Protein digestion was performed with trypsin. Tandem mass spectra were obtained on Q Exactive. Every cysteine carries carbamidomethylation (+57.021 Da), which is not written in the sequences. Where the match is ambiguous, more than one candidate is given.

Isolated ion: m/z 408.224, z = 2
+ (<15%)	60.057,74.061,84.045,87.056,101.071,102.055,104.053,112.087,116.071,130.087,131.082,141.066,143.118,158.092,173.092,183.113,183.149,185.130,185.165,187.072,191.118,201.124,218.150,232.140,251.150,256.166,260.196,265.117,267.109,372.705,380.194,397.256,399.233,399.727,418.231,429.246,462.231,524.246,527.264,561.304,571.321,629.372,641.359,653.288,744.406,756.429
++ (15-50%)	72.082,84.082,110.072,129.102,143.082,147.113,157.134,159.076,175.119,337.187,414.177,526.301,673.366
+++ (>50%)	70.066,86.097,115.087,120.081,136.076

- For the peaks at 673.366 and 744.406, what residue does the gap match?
  The observed gap, 71.040, agrees with the residue mass of alanine (A), 71.037.

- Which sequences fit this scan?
  1. AAFEHLK (near certain)

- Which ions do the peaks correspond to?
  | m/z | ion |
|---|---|
| 86.097 | imm. L/I |
| 115.087 | a2 |
| 120.081 | imm. F |
| 143.082 | b2 |
| 129.102 | y1-H2O |
| 84.082 | imm. K-NH3 |
| 673.366 | y5 |
| 110.072 | imm. H |
| 147.113 | y1 |
| 414.177 | internal FEH |
| 337.187 | y5++ |
| 526.301 | y4 |
| 397.256 | y3 |
| 102.055 | imm. E |
| 372.705 | y6++ |
| 130.087 | y1-NH3 |
| 251.150 | internal HL |
| 84.045 | imm. E-H2O |
| 744.406 | y6 |
| 260.196 | y2 |
| 267.109 | internal EH |
| 527.264 | internal FEHL |
| 380.194 | internal EHL |

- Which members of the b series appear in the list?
  b2.

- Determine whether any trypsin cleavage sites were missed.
  None were missed.